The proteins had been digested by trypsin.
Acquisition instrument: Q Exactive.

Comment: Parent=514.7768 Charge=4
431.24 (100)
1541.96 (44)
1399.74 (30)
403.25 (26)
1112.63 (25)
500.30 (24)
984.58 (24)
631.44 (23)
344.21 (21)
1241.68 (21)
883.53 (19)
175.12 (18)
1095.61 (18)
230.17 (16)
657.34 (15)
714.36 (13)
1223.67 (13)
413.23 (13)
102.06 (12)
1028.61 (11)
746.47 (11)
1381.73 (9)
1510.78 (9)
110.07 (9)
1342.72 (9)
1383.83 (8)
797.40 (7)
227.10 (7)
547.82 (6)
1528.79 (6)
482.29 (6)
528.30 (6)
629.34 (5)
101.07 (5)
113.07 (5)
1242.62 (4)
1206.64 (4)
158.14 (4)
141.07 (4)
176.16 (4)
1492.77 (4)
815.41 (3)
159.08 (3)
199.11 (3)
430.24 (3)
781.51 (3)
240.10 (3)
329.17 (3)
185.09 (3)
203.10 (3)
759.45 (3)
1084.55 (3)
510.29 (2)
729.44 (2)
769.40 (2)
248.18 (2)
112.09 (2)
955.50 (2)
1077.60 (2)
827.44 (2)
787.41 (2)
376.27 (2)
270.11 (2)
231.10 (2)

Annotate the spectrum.
* 175.12 = y1
* 631.44 = y3
* 746.47 = y4
* 883.53 = y5
* 984.58 = y6
* 1112.63 = y7
* 1241.68 = y8
* 1342.72 = y9
* 1399.74 = y10
* 1528.79 = y11
* 344.21 = b1
* 431.24 = b2
* 528.30 = b3
* 657.34 = b4
* 714.36 = b5
* 815.41 = b6
* 729.44 = y4-NH3
* 1095.61 = y7-NH3
* 547.82 = y7-H2O++
* 1223.67 = y8-H2O
* 1381.73 = y10-H2O
* 1510.78 = y11-H2O
* 413.23 = b2-H2O
* 510.29 = b3-H2O
* 797.40 = b6-H2O
* 403.25 = a2
* 500.30 = a3
* 629.34 = a4
* 787.41 = a6
* 141.07 = internal GT-H2O
* 159.08 = internal GT
* 185.09 = internal SP
* 199.11 = internal PE-CO
* 203.10 = internal TE-CO
* 227.10 = internal PE
* 231.10 = internal TE
* 101.07 = Imm-Q
* 102.06 = Imm-E
* 110.07 = Imm-H
* 112.09 = Imm-R-NH3
* 230.17 = whole tag

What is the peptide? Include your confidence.
[+229.1629]-NSPEGTEQTHDVK[+229.1629]R
Assignment confidence: 99%

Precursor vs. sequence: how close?
Expected m/z 514.7760; deviation +1.5 ppm.